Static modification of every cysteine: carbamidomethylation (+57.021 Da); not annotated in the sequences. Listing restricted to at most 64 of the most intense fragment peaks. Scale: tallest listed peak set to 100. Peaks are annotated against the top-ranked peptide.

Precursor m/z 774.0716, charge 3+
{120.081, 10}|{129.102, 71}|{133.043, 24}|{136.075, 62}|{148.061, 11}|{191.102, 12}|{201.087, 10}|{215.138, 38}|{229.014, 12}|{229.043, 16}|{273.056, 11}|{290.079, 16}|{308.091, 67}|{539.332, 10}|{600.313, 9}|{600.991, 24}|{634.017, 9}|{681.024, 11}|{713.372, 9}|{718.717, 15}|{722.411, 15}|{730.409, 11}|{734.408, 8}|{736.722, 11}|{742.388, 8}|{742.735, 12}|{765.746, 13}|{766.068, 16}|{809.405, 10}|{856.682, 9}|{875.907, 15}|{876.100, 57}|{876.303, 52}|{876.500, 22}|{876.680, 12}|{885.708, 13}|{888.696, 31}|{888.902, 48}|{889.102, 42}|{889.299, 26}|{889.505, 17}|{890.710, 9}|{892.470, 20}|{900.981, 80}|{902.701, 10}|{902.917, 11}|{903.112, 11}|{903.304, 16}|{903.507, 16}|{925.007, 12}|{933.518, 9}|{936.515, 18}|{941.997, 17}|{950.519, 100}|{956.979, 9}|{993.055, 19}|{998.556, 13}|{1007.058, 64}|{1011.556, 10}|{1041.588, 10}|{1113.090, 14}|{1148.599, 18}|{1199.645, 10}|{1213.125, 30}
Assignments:
y1	148.061
y2	308.091
b15^2	900.981
b16^2	950.519
b17^2	1007.058
y2-H2O	290.079
b15-NH3^2	892.470
b16-NH3^2	941.997
b17-NH3^2	998.556
imm F	120.081
imm C(cam)	133.043
Leading candidate: KDNINVKQTFERLVDVICE (confidence 0.90)
Monoisotopic mass: 2319.1893 Da
Precursor mass error: +1.6 ppm
Bond coverage: 4 of 18
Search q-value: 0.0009
Protein's organism: Homo sapiens
Order taken from the database: K1-D15

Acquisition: Sample source (organism): Homo sapiens. Recorded for this sample: material: frontal cortex; clinical group: Alzheimer's disease. Enzymatic digestion was performed using Lys-N. Instrument: Orbitrap Eclipse (fragmentation by HCD).